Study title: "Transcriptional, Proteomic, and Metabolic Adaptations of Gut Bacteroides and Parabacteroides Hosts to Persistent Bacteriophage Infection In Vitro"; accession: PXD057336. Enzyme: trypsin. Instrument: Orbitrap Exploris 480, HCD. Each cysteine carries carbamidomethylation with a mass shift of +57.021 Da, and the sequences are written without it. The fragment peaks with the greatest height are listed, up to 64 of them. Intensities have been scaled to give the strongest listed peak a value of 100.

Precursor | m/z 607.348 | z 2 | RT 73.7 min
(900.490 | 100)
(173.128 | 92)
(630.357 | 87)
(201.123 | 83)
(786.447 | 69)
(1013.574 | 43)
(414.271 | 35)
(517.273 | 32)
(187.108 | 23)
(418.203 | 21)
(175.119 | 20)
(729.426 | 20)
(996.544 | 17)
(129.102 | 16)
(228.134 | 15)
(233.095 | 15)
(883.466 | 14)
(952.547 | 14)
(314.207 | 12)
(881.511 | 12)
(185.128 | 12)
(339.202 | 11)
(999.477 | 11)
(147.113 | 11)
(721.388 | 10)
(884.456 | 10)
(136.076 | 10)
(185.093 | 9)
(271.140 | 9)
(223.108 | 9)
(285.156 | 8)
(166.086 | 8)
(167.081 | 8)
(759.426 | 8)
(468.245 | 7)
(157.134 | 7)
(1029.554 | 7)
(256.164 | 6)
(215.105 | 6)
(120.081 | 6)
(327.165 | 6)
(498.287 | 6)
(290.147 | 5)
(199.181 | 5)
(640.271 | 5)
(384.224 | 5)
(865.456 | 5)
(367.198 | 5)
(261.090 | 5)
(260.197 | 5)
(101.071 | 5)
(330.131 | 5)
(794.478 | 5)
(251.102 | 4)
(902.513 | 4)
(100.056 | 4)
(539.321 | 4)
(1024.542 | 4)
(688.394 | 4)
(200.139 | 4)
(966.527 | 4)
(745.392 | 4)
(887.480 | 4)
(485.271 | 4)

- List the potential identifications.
  SLLNGVLVQDR (high)

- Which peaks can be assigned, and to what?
  101.071: imm(Q)
173.128: a2
175.119: y1
200.139: internal-LN-CO
201.123: b2
228.134: internal-LN
271.140: internal-NGV
285.156: internal-LNG
290.147: y2
314.207: b3
384.224: internal-LNGV
418.203: y3
468.245: b5-NH3
485.271: b5
498.287: y9-H2O^2
517.273: y4
630.357: y5
729.426: y6
786.447: y7
883.466: y8-NH3
900.490: y8
996.544: y9-NH3
1013.574: y9
Likely also present: LAAAQAAIEDLK, 2+, precursor 607.34. Ions: y1 147.113, b2 185.128, b3 256.164, y2 260.197, y7 759.426, y8 887.480, y10 1029.554